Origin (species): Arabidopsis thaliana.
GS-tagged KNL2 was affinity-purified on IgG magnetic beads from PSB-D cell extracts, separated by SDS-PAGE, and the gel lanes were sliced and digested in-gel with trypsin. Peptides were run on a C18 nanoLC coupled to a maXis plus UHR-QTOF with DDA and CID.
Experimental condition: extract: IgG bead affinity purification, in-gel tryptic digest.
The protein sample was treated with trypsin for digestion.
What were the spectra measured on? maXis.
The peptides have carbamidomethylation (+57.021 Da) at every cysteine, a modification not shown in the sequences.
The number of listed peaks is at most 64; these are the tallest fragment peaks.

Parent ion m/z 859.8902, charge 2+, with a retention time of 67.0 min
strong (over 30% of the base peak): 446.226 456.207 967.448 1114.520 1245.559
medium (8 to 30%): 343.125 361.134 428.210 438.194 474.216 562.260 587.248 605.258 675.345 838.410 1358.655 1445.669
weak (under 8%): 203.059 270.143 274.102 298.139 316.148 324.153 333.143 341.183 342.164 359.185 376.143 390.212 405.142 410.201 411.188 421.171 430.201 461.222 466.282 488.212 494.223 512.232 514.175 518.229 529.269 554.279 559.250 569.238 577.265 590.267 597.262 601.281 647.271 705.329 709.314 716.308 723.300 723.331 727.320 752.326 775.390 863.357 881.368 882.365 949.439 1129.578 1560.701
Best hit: SADSIMFEYLDGGWK
Conf.: firm, 99%
Calculated mass: 1717.7658 Da
Precursor error: +0.0 ppm
Bonds covered: 10 of 14
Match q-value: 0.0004
Precursor neutral mass: 1717.766 Da
Residues whose order the peaks leave open: S1-A2, D11-G12, G13-K15
Identified fragments: y10 at 1245.559 | y9 at 1114.520 | y8 at 967.448 | a5 at 446.226 | b5-H2O at 456.207 | y7 at 838.410 | b4-H2O at 343.125 | b4 at 361.134 | y6 at 675.345 | b5 at 474.216 | y5 at 562.260 | y12 at 1445.669 | b6 at 605.258 | b6-H2O at 587.248 | y8-H2O at 949.439 | y13 at 1560.701 | b3 at 274.102 | DSI-H2O internal at 298.139 | b7 at 752.326 | b8-H2O at 863.357 | DSI internal at 316.148 | y3 at 390.212 | a6 at 577.265 | b8 at 881.368